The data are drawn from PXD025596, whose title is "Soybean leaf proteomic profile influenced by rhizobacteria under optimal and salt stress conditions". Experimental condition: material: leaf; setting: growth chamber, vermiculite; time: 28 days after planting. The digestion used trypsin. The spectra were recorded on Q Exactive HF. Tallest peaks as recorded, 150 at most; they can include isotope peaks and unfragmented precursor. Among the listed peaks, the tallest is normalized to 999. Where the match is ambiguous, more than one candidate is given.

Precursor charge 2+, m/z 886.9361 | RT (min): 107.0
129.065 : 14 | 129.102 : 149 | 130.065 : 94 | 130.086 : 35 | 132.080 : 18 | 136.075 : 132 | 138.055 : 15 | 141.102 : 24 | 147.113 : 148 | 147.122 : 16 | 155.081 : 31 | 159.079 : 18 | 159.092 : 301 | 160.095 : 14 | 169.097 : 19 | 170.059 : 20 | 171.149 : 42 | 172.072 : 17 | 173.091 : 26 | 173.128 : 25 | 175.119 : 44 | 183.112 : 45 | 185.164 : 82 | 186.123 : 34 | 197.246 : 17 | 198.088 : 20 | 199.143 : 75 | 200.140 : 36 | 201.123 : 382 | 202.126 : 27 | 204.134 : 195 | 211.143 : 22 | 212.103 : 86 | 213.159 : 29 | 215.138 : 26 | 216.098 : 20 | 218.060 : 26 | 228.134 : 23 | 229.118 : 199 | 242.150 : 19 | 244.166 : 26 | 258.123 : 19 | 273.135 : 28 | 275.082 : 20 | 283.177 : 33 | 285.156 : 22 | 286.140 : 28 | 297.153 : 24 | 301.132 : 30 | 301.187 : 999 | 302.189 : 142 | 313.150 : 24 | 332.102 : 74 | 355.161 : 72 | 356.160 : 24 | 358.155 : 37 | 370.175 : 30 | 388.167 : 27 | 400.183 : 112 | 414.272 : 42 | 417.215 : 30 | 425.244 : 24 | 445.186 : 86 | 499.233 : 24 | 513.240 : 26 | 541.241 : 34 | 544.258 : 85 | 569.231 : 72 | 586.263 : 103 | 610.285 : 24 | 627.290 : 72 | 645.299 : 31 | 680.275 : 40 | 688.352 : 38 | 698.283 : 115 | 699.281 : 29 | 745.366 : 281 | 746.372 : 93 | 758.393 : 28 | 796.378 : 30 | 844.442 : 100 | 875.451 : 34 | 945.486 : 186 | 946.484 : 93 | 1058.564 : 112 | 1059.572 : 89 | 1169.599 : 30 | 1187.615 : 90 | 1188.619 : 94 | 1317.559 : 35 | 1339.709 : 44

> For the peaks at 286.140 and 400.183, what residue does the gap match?
Delta = 114.043; match: asparagine (N) (residue mass 114.043).

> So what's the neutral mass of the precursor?
First m/z − 1.00728, then × 2: 1771.858 Da.

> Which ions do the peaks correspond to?
mz,ion
147.11,y1
204.13,y2
301.19,y3
414.27,y4
688.35,y6
745.37,y7
844.44,y8
945.49,y9
1058.56,y10
1187.62,y11
229.12,b2
286.14,b3
400.18,b4
586.26,b5
129.10,y1-H2O
130.09,y1-NH3
186.12,y2-H2O
283.18,y3-H2O
1169.60,y11-H2O
569.23,b5-NH3
698.28,b6-NH3
201.12,a2
155.08,PG internal
172.07,GN internal
200.14,NL-CO internal
211.14,LP internal
215.14,LT internal
218.06,GC(+57.02) internal
228.13,NL internal
273.14,NW-CO internal
275.08,C(+57.02)N internal
285.16,LGN internal
301.13,NW internal
332.10,GC(+57.02)N internal
388.17,C(+57.02)NL internal
445.19,GC(+57.02)NL internal
159.09,immonium W
160.10,immonium W isotope
202.13,a2 isotope
302.19,y3 isotope
699.28,b6-NH3 isotope
746.37,y7 isotope
946.48,y9 isotope
1059.57,y10 isotope
1188.62,y11 isotope

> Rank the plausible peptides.
DLGNWELTVGC(+57.02)NLPGK
Posterior probability: 99%

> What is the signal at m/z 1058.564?
m/z 1058.564: y10, the last 10 residues (LTVGCNLPGK), charge 1+.

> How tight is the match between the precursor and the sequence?
Referenced to the computed m/z of 886.9354, the error is +0.7 ppm.